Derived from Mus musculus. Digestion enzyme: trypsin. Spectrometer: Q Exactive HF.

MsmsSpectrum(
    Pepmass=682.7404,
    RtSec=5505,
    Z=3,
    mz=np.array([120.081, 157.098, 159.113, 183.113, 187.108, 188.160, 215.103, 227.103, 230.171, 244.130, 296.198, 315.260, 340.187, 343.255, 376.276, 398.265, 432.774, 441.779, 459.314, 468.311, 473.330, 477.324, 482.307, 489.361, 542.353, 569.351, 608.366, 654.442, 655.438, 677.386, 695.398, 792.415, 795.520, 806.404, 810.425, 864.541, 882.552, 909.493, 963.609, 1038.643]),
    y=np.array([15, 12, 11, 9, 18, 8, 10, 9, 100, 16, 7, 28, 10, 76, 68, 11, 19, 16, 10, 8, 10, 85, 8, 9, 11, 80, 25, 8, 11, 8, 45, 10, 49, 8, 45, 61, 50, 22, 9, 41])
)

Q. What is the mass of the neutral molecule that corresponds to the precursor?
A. Neutral mass = 3 × (m/z − 1.00728) = 2045.199 Da.

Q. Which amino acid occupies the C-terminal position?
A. The residue is lysine (K).

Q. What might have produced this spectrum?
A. [+229.1629]-IPELLSVGVVDSMTK[+229.1629]
Est. probability: 99%
Other contenders: none in contention

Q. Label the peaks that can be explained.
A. 157.098 internal VG; 159.113 internal SV-CO; 187.108 internal SV; 215.103 internal VD; 227.103 internal PE; 230.171 intact tag; 244.130 internal SVG; 315.260 a1; 340.187 internal PEL; 343.255 b1; 376.276 y1; 459.314 y2-H2O; 477.324 y2; 569.351 b3; 608.366 y3; 677.386 y4-H2O; 695.398 y4; 792.415 y5-H2O; 795.520 b5; 810.425 y5; 864.541 b6-H2O; 882.552 b6; 909.493 y6; 963.609 b7-H2O; 1038.643 b8